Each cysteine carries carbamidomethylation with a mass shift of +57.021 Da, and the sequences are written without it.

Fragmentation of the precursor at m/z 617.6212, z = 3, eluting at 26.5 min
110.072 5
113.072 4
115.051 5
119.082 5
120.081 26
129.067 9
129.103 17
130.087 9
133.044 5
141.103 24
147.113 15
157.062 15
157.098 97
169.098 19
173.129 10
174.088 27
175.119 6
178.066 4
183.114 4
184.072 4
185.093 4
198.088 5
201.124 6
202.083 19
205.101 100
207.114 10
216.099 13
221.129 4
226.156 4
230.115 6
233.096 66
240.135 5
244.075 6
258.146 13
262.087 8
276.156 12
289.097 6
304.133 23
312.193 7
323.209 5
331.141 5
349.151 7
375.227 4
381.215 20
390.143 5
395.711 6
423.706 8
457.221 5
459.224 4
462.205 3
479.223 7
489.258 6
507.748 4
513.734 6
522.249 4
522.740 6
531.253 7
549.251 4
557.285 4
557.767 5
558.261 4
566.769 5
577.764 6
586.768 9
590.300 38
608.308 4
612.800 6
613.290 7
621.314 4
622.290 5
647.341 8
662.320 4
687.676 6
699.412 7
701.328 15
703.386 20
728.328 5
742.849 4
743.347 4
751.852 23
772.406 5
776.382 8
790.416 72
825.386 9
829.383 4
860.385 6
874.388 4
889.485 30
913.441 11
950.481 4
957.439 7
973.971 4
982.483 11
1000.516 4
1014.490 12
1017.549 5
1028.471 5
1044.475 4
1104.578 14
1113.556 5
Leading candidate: NSFTCQVTHEGNTVEK (99%)
Modified residues: only the fixed ones
Theoretical neutral mass: 1849.8265 Da
Precursor error: +8.3 ppm
Share of listed intensity explained: 26%
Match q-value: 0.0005
Annotated peaks: immonium H at 110.072, immonium F at 120.081, y1-18 at 129.103, y1-17 at 130.087, immonium C(cam) at 133.044, y1 at 147.113, a2 at 174.088, b2-18 at 184.072, b2 at 202.083, y2-18 at 258.146, y2 at 276.156, b3-18 at 331.141, b3 at 349.151, y3 at 375.227, internal-TCQ at 390.143, y8^2+ at 457.221, y9^2+ at 507.748, y10^2+ at 557.285, y11-17^2+ at 612.800, y11^2+ at 621.314, y6 at 647.341, y12^2+ at 701.328, y13-18^2+ at 742.849, y13-18^2+ isotope at 743.347, y13^2+ at 751.852, y7 at 776.382, y14^2+ at 825.386, y15-17^2+ at 860.385, y8 at 913.441, y9 at 1014.490, y10 at 1113.556

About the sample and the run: Sampled organism(s): Homo sapiens. The peptides result from digestion with trypsin. Peptides were fragmented with HCD and the spectra were recorded on Q Exactive.